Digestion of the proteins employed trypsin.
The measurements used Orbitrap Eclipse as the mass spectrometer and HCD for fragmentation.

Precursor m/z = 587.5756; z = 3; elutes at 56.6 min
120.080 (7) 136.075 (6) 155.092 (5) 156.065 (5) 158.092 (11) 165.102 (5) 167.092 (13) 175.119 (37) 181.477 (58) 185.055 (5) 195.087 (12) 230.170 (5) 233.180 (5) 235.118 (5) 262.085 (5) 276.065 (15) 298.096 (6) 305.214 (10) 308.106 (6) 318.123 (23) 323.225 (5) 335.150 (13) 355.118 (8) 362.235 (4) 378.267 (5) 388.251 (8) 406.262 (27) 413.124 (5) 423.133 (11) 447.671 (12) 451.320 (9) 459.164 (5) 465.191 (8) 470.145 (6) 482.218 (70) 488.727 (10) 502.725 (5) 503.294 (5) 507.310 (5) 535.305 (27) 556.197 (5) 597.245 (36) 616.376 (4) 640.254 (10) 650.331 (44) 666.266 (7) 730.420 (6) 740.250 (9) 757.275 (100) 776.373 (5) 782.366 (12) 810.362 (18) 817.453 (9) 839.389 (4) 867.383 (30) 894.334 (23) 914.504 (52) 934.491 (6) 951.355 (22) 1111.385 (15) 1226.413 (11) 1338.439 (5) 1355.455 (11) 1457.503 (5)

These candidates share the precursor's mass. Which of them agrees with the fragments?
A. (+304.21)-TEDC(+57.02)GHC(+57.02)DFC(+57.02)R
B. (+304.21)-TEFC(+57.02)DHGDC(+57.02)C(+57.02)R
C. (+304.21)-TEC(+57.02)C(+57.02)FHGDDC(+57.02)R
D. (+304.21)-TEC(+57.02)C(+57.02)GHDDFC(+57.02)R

A
Counting the matched b and y ions gives 19 for A, 6 for B, 6 for C and 9 for D.

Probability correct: 0.99
Peak labels: 757.275 is y5 | 482.218 is y3 | 650.331 is b3 | 175.119 is y1 | 597.245 is y4 | 867.383 is b5 | 535.305 is b2 | 406.262 is b1 | 894.334 is y6 | 318.123 is y2-NH3 | 951.355 is y7 | 810.362 is b4 | 276.065 is internal-DC(+57.02) | 1111.385 is y8 | 167.092 is internal-GH-CO | 335.150 is y2 | 782.366 is a4 | 447.671 is y6^2+ | 195.087 is internal-GH | 1355.455 is y10 | 1226.413 is y9 | 423.133 is internal-C(+57.02)DF | 158.092 is y1-NH3 | 305.214 is tag ion | 640.254 is b8^2+ | 740.250 is y5-NH3 | 355.118 is internal-C(+57.02)GH | 465.191 is y3-NH3 | 120.080 is imm(F) | 470.145 is internal-DC(+57.02)GH | 308.106 is internal-FC(+57.02) | 298.096 is internal-HC(+57.02) | 556.197 is y8^2+ | 502.725 is b6^2+ | 378.267 is a1 | 507.310 is a2 | 1338.439 is y10-NH3 | 413.124 is internal-HC(+57.02)D | 839.389 is a5